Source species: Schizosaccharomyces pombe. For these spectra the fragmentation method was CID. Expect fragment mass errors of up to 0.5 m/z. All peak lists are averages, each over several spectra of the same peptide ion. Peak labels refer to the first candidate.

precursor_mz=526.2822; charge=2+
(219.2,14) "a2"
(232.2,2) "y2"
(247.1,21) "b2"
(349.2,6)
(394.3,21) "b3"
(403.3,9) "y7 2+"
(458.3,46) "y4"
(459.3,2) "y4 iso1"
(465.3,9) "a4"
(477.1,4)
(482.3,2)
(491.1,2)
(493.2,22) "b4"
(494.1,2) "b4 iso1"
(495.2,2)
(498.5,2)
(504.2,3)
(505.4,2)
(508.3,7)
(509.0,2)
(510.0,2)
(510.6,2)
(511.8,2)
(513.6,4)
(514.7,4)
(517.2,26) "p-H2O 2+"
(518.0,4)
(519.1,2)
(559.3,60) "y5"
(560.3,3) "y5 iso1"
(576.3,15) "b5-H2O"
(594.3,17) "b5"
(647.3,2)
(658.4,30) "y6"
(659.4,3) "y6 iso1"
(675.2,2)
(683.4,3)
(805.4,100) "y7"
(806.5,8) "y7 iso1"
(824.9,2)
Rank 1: VFFVTPEGR
Posterior probability: 99%
Chemical formula: C50H74N12O13
Explained intensity: 87%
Backbone bonds with an ion: 5 of 8
Protein: Heme A synthase-mitochondrial ferredoxin fusion protein (etp1, Q10361)
Residues: 521-529
Order taken from the database: V1-F2, P6-E7, G8-R9